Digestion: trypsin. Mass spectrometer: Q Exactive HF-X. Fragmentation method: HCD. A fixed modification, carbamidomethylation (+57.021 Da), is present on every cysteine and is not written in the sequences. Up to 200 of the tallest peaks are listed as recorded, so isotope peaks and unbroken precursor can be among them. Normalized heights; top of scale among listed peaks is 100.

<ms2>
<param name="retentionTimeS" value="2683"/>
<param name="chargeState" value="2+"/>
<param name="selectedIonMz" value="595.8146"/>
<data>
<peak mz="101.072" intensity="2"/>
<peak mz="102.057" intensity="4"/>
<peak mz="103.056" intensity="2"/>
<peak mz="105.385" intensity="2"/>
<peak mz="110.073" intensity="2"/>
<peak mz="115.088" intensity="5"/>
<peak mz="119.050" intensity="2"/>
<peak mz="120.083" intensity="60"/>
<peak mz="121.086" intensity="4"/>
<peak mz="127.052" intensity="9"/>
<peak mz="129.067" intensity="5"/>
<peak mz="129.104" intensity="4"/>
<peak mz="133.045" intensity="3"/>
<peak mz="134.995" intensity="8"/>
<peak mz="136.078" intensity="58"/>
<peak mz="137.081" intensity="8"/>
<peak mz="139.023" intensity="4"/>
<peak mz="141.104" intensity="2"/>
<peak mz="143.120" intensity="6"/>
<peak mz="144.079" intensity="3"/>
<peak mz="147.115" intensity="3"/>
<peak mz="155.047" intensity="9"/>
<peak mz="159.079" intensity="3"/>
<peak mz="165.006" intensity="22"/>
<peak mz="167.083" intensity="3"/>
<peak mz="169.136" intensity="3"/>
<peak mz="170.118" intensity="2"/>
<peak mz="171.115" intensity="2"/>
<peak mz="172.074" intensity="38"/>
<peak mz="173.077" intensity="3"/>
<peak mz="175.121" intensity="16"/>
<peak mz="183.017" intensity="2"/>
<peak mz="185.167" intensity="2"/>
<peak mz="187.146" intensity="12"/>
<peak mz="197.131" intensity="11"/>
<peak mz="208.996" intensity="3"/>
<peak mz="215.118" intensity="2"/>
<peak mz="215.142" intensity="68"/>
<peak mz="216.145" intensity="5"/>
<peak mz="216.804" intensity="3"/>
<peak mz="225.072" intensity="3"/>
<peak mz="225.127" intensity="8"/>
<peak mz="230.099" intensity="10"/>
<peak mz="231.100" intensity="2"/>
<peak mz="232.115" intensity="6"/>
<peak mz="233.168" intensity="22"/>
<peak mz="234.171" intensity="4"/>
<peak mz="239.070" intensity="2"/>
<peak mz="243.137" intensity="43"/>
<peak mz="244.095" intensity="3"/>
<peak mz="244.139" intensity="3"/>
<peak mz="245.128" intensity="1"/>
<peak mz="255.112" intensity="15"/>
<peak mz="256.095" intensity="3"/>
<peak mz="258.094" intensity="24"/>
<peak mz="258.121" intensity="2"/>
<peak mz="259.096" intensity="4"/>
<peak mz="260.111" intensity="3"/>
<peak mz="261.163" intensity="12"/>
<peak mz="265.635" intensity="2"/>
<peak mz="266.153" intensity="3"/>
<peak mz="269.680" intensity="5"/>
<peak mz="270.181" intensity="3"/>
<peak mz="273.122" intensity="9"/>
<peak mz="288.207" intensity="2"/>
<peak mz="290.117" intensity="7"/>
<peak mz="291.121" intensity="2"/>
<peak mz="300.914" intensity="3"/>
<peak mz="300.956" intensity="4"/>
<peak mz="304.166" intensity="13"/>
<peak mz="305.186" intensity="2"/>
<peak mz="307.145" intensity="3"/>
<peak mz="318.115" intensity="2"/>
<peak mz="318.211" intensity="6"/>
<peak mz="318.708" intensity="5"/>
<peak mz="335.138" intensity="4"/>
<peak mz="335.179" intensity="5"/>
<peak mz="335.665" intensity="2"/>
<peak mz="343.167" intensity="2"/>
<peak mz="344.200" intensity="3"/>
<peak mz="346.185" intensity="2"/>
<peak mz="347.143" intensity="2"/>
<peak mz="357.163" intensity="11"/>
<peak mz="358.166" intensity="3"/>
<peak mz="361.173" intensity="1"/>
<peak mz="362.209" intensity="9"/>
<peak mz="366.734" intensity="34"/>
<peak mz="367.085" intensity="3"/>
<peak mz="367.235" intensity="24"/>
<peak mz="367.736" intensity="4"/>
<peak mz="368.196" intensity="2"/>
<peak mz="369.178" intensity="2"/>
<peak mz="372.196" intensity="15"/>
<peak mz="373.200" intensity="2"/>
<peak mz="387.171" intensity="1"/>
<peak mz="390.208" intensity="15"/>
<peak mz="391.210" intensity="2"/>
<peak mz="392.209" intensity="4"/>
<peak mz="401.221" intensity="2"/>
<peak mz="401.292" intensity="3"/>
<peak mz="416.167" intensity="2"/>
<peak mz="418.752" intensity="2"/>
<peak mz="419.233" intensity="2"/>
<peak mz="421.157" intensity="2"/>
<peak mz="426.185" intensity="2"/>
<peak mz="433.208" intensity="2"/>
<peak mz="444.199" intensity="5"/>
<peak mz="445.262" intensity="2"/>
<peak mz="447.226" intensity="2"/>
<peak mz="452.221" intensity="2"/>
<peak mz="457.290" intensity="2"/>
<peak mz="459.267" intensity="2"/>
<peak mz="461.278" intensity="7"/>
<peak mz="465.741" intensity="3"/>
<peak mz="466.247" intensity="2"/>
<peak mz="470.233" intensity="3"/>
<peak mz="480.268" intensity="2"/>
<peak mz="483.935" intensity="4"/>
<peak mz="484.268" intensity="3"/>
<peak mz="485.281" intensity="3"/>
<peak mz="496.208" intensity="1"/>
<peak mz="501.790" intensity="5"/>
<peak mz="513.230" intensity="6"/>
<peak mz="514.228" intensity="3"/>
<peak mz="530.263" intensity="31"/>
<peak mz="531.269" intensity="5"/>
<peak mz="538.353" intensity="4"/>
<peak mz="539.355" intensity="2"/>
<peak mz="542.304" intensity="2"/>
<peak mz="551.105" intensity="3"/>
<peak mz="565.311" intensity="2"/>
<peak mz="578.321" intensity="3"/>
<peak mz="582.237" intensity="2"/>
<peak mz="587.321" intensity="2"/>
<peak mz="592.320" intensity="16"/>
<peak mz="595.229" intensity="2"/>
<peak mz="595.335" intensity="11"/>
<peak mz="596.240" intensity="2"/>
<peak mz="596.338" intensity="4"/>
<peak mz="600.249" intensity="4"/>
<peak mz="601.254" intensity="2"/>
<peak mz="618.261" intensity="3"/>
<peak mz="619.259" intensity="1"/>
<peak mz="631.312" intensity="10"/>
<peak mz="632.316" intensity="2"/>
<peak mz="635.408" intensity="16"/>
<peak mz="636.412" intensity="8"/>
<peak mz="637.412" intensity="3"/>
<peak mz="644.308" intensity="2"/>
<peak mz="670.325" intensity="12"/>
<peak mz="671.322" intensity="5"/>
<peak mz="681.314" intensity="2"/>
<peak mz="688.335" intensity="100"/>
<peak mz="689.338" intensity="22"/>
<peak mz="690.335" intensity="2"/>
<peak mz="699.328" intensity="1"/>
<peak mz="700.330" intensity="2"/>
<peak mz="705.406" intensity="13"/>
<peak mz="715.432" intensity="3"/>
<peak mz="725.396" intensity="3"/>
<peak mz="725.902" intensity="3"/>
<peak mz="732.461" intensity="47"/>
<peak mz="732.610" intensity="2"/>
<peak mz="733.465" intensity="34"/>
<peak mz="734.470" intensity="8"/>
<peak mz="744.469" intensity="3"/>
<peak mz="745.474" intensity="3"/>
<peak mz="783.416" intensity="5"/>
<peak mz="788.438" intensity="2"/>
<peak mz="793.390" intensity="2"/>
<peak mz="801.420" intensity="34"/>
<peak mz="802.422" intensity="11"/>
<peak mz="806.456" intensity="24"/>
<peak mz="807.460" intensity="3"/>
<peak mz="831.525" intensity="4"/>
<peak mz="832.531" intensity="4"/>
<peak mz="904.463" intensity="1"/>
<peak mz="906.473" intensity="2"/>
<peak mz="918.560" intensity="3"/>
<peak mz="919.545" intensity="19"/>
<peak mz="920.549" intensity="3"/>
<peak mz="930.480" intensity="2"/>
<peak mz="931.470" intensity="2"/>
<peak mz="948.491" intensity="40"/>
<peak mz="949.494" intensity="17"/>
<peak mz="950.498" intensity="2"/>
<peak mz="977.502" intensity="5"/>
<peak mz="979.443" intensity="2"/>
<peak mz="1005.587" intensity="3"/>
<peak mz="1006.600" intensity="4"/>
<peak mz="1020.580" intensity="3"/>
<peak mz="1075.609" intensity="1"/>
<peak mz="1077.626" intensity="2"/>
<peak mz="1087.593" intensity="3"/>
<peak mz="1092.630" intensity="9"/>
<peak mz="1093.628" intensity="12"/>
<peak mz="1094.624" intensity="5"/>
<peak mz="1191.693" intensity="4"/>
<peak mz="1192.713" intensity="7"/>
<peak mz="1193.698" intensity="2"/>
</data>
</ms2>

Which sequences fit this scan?
* EIFLGTPEER 99%

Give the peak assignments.
a1 102.057 | immonium F 120.083 | immonium F isotope 121.086 | LG-CO internal 143.120 | GT internal 159.079 | LG internal 171.115 | y1 175.121 | a2 215.142 | a2 isotope 216.145 | b2-H2O 225.127 | EE-CO internal 231.100 | IF-CO internal 233.168 | IF-CO internal isotope 234.171 | b2 243.137 | b2 isotope 244.139 | EE internal 259.096 | IF internal 261.163 | y2 304.166 | y6-H2O 2+ 335.665 | a3 362.209 | b3-H2O 372.196 | b3-H2O isotope 373.200 | b3 390.208 | b3 isotope 391.210 | y7-H2O 2+ 392.209 | FLGT internal 419.233 | y3 433.208 | y8-H2O 2+ 465.741 | y8-H2O 2+ isotope 466.247 | b4-H2O 485.281 | y4 530.263 | y4 isotope 531.269 | b5-H2O 542.304 | y5 631.312 | y5 isotope 632.316 | y6-H2O 670.325 | y6-H2O isotope 671.322 | y6 688.335 | y6 isotope 689.338 | y7-H2O 783.416 | y7 801.420 | y7 isotope 802.422 | y8-H2O 930.480 | y8-NH3 931.470 | y8 948.491 | y8 isotope 949.494 | y8 2nd isotope 950.498
Likely interfering peptide: GNYPCVSSSVPPHLLR (3+), giving b2 172.074 | y2 288.207 | b3 335.138 | y3 401.292 | y4 538.353 | y5 635.408 | y6 732.461 | y7 831.525 | y8 918.560 | y10 1092.630 | y11 1191.693